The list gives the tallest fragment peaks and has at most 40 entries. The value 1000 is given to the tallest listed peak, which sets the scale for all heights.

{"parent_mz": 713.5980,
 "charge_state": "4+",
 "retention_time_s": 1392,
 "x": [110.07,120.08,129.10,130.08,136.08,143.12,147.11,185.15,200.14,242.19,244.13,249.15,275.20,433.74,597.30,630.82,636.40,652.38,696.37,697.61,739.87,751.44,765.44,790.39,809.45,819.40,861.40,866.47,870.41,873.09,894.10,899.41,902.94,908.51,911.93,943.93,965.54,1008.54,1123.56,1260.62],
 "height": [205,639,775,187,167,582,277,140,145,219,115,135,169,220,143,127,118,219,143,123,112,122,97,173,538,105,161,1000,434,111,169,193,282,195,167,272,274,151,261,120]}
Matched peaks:
  110.07 Imm-H
  120.08 Imm-F
  129.10 y_1-H2O
  143.12 a_1
  147.11 y_1
  242.19 a_2
  433.74 b_7++
  630.82 y_10++
  652.38 b_5
  739.87 y_12++
  751.44 b_6
  790.39 y_13++
  861.40 y_21+++
  866.47 b_7
  870.41 y_14++
  911.93 y_15-CH4SO++
  943.93 y_15++
  965.54 b_8
  1008.54 y_8
  1123.56 y_9
  1260.62 y_10
Hits:
* (+57.02)-LVRPEVDVM(+15.99)C(+57.02)TAFHDNEETFLKK [unlikely]
* LVRPE(+57.02)VDVM(+15.99)C(+57.02)TAFHDNEETFLKK [unlikely]
Measured neutral mass: 2850.363 Da

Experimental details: Biological source: Homo sapiens. Experimental condition: material: amniotic fluid. The proteins underwent trypsin digestion. For these measurements the instrument was Orbitrap Exploris 480.